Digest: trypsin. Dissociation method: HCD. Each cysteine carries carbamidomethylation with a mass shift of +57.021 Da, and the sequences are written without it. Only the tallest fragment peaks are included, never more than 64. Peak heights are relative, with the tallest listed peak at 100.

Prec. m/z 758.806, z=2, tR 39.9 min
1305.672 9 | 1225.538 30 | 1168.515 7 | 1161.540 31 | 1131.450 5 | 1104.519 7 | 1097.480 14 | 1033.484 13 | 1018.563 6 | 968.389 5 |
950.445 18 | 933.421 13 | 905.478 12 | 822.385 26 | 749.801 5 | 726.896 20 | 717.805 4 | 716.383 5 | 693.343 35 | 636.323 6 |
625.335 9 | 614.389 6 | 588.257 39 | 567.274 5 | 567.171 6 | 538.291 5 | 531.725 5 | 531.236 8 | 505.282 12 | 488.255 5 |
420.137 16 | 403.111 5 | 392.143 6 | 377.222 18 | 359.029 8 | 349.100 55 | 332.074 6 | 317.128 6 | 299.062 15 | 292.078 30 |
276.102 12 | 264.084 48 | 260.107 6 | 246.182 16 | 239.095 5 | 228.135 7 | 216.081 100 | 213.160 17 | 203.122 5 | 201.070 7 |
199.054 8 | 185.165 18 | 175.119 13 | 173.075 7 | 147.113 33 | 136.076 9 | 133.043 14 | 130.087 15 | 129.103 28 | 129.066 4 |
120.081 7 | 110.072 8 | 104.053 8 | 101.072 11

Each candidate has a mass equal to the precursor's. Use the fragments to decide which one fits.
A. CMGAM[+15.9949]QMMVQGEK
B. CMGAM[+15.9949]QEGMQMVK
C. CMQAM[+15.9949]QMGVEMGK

B (CMGAM[+15.9949]QEGMQMVK). Matched ions (b and y): 10 for A, 15 for B and 5 for C.

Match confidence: very high
Ion assignments: 101.072 imm. Q, 104.053 imm. M, 129.066 internal-GA, 129.103 y1-H2O+, 130.087 y1-NH3+, 133.043 a1+, 147.113 y1+, 246.182 y2+, 260.107 internal-MQ, 264.084 a2+, 276.102 internal-M[+15.9949]Q, 292.078 b2+, 317.128 internal-GMQ, 349.100 b3+, 377.222 y3+, 392.143 a4+, 420.137 b4+, 488.255 y4-NH3+, 505.282 y4+, 567.171 b5+, 636.323 y5+, 693.343 y6+, 749.801 precursor-H2O++, 822.385 y7+, 933.421 y8-NH3+, 950.445 y8+, 1033.484 y9-CH4SO+, 1097.480 y9+, 1104.519 y10-CH4SO+, 1161.540 y11-CH4SO+, 1168.515 y10+, 1225.538 y11+